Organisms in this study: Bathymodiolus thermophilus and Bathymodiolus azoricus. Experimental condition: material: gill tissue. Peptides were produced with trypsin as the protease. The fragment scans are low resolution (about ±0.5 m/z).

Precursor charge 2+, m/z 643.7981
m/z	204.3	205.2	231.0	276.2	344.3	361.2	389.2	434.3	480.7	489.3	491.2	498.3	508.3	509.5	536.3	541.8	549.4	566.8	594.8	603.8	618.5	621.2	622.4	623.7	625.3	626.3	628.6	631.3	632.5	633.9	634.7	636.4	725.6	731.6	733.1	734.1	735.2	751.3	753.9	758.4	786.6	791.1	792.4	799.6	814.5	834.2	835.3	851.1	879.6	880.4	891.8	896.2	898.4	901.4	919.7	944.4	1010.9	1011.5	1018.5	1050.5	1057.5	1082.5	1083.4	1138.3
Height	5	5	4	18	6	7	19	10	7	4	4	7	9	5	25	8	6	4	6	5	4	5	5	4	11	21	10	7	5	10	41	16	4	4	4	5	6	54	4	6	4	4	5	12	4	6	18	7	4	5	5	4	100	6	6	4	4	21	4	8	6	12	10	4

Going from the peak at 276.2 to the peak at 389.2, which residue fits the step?
The difference is 113.0, which corresponds to leucine or isoleucine (L/I), residue mass 113.1.

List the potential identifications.
GFALFDSDTEGK
Posterior probability: 99%

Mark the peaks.
434.3 is y4, 636.4 is y6 +SD, 751.3 is y7 +D, 898.4 is y8 +F, 1011.5 is y9 +L, 1082.5 is y10 +A, 541.8 is y10 2+, 205.2 is b2 +GF, 276.2 is b3 +A, 389.2 is b4 +L, 536.3 is b5 +F, 880.4 is y8-H2O, 835.3 is b8-H2O, 361.2 is a4, 508.3 is a5, 634.7 is p-H2O 2+

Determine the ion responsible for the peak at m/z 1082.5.
Ion y10 is the peak at m/z 1082.5: the last 10 residues (ALFDSDTEGK), charge 1+.

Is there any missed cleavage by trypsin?
It has none.